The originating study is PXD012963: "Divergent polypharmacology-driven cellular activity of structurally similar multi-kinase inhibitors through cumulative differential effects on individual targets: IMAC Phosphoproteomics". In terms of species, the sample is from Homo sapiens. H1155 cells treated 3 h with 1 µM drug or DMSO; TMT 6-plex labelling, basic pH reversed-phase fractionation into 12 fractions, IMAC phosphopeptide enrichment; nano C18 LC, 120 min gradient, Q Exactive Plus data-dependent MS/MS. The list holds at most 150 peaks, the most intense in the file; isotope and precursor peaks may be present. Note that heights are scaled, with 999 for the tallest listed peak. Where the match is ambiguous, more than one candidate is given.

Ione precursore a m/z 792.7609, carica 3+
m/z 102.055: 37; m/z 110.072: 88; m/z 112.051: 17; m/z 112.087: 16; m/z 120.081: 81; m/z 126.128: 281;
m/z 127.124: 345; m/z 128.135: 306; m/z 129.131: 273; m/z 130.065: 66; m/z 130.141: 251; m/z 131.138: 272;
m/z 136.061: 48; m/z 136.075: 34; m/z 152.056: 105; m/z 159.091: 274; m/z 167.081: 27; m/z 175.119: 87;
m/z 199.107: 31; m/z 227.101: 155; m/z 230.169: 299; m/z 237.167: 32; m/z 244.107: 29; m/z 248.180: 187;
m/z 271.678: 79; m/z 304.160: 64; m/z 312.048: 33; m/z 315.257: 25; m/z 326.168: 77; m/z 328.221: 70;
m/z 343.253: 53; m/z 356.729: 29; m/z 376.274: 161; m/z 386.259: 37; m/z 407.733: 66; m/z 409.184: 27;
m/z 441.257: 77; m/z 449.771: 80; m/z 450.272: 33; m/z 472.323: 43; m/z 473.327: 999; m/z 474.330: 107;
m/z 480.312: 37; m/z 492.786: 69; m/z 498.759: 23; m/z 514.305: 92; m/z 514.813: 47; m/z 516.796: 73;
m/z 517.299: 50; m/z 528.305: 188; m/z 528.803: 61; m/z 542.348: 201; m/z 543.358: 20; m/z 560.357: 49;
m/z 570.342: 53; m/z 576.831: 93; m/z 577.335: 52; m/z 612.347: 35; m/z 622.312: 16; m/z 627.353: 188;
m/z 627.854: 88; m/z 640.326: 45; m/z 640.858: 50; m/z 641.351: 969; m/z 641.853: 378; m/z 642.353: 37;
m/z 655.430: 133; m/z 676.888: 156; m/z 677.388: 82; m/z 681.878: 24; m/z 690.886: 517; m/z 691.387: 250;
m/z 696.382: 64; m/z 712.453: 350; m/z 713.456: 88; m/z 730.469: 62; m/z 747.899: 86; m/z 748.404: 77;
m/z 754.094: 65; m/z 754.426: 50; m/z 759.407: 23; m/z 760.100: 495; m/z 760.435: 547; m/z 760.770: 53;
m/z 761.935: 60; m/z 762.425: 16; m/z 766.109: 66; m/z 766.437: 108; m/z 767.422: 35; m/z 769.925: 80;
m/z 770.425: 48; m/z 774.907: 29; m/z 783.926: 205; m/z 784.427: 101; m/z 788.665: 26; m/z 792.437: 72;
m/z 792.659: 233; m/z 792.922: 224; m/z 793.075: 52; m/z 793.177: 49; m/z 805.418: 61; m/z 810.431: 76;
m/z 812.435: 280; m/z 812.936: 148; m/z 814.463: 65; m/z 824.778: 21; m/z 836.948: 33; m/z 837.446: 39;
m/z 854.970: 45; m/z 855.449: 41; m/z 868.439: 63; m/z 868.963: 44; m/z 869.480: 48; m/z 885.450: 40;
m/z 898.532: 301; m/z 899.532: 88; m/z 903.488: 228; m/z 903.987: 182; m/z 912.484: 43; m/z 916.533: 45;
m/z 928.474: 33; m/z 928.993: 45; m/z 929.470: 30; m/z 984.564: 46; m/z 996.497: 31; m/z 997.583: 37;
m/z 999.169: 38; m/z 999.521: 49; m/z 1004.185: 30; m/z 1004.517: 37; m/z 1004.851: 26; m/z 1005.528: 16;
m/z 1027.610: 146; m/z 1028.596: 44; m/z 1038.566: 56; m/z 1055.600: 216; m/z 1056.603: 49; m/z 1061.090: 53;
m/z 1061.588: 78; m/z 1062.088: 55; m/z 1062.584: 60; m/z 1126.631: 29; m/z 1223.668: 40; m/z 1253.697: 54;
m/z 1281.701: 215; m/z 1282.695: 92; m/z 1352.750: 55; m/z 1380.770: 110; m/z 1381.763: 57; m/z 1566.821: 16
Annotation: Imm-E (102.055); Imm-R-NH3 (112.087); reporter (126.128); reporter (127.124); reporter (128.135); reporter (129.131); reporter (130.141); reporter (131.138); Imm-W (159.091); internal PE-CO (199.107); internal PE (227.101); intact tag (230.169); y2(2+) (237.167); internal WG (244.107); y3-H3PO4(2+) (271.678); internal PEV (326.168); y4-H3PO4(2+) (328.221); y5-H3PO4(2+) (356.729); y1 (376.274); b5(2+) (407.733); y6-H3PO4(2+) (449.771); y6-H3PO4(2+) M+1 (450.272); y2 (473.327); y2 M+1 (474.330); b7(2+) (492.786); y6(2+) (498.759); b8(2+) (528.305); b8(2+) M+1 (528.803); y3-H3PO4 (542.348); y3-H3PO4 M+1 (543.358); b9(2+) (576.831); b9(2+) M+1 (577.335); y9-H3PO4(2+) (612.347); y3-H2O (622.312); y3 (640.326); b10(2+) (641.351); b10(2+) M+1 (641.853); b10(2+) M+2 (642.353); y4-H3PO4 (655.430); b11-H2O(2+) (681.878); b11(2+) (690.886); b11(2+) M+1 (691.387); y5-H3PO4 (712.453); y5-H3PO4 M+1 (713.456); prec-H3PO4(3+) (760.100); prec-H3PO4(3+) M+1 (760.435); prec-H3PO4(3+) M+2 (760.770); b12(2+) (783.926); b12(2+) M+1 (784.427); y5 (810.431); b13(2+) (812.435); b13(2+) M+1 (812.936); b5 (814.463); y6-H3PO4 (898.532); y6-H3PO4 M+1 (899.532); b15-H3PO4(2+) (903.488); b15-H3PO4(2+) M+1 (903.987); b7 (984.564); a8 (1027.610); a8 M+1 (1028.596); b8-NH3 (1038.566); b8 (1055.600); b8 M+1 (1056.603); a10 (1253.697); b10 (1281.701); b10 M+1 (1282.695); b11 (1380.770); b11 M+1 (1381.763)
Interpretation: (tmt)-ERIGELGAPEVWGLS(ph)PK(tmt)
P(correct): 0.98
Monoisotopic mass: 2375.2656 Da
Precursor mass error: -2.0 ppm
Explained intensity: 71%
Bonds covered: 11 of 16
From protein: NF-kappa-B-activating protein (NKAP, Q8N5F7)
Position in protein: 135-151
Measured neutral mass: 2375.261 Da
Residues whose order the peaks leave open: E1-E5, L6-G7